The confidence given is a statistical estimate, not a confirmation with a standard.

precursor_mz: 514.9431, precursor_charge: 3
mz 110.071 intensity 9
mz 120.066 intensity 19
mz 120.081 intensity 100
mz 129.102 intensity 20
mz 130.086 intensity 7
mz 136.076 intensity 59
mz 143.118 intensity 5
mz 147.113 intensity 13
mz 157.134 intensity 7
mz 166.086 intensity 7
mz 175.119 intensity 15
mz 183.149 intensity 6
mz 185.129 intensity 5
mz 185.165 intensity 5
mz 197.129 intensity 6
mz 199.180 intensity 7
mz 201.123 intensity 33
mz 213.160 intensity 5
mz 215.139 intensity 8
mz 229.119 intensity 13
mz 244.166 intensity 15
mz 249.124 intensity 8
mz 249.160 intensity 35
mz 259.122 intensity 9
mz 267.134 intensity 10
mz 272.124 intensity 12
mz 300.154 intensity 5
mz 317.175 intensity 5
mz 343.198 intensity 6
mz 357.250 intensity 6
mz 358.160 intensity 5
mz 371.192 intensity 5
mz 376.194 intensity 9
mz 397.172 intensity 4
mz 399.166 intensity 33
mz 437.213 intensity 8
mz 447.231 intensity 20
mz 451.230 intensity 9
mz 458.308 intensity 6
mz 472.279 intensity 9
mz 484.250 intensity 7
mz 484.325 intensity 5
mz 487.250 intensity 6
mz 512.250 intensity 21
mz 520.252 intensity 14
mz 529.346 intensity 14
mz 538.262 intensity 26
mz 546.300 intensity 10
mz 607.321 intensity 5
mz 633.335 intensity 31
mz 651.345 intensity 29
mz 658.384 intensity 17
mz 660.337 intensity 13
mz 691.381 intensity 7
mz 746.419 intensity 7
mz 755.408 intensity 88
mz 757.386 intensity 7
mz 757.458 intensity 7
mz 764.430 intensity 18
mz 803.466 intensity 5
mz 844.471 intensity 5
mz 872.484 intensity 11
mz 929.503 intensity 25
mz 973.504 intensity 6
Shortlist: {"DLELVEALNVASNR": "very strong, 99%"}
PTMs: none; Share of listed intensity explained: 23%; Measured neutral mass: 1541.807 Da; Order taken from the database: D1-L2, L4-V5, A7-L8, S12-N13
Ion assignments: 175.119 is y1, 201.123 is a2, 229.119 is b2, 300.154 is VEA internal, 358.160 is b3, 376.194 is y3, 447.231 is y4, 546.300 is y5, 660.337 is y6, 755.408 is y7-H2O, 844.471 is y8, 973.504 is y9

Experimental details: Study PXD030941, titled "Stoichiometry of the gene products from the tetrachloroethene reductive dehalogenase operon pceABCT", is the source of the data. Digestion: trypsin. The instrument used was Orbitrap Exploris 480.